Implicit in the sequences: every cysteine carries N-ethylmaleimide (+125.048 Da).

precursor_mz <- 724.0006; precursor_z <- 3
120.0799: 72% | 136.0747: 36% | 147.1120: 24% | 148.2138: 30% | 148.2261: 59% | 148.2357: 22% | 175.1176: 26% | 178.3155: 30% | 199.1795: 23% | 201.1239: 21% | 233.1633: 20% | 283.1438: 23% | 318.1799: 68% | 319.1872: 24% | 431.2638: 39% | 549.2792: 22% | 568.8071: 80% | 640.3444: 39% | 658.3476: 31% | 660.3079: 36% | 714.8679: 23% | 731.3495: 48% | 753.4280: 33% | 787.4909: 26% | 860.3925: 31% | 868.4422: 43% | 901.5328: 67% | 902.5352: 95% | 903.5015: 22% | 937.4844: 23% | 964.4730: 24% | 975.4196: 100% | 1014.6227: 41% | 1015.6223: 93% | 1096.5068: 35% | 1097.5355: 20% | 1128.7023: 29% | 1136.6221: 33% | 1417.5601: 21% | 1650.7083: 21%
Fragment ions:
175.1176,y1
660.3079,y5
731.3495,y6
860.3925,y7
975.4196,y8
1417.5601,y11
640.3444,b6
753.4280,b7
868.4422,b8
1096.5068,b9
Putative peptide: RLPDSAIDCVDEACSAVR
Probability correct: 99%
Alternative assignments: none found
PTMs: only the fixed ones
Elemental formula: C89H144N26O33S2
Precursor mass error: -1.4 ppm
Explained intensity: 27%
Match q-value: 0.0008
Measured neutral mass: 2168.980 Da

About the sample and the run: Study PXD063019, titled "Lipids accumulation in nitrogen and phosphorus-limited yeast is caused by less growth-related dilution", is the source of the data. Organisms in this study: Yarrowia lipolytica and Rhodotorula toruloides. Sample conditions: strain: IFO0880; material: cells; method: label-free data-dependent acquisition, Orbitrap Fusion Lumos. The digesting enzyme was trypsin. Frag. method: HCD.